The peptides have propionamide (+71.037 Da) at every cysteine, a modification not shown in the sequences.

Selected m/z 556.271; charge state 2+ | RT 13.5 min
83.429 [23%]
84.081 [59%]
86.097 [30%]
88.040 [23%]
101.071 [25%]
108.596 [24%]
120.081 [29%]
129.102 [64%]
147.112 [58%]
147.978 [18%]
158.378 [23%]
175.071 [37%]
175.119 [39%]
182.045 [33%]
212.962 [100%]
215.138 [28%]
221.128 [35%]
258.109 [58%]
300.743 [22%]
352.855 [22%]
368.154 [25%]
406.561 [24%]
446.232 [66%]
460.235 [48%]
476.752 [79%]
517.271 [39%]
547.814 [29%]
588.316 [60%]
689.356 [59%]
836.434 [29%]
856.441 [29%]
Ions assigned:
* 84.081 = Imm-K-NH3
* 101.071 = Imm-Q
* 120.081 = Imm-F
* 129.102 = y1-H2O
* 147.112 = y1
* 175.071 = b2
* 258.109 = b3-H2O
* 446.232 = y4
* 460.235 = y9-H2O(2+)
* 517.271 = y5
* 689.356 = y7
Proposed peptide: SSTFTAAGNQK (99%)
Mods: none
Formula: C46H74N14O18
Monoisotopic mass: 1110.5306 Da
Cleavages seen: 5 of 10
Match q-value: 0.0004
Source protein: Coiled-coil domain containing 186 (CCDC186, F1MFA7)
Protein positions: 124-134
Protein's organism: Bos taurus
Stretches of unproven order: T3-F4, T5-A6, G8-Q10

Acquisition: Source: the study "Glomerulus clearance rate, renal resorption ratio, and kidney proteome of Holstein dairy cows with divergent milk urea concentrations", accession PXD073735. Biological source: Bos taurus. Digested with trypsin. Mass spectrometer: Q Exactive HF.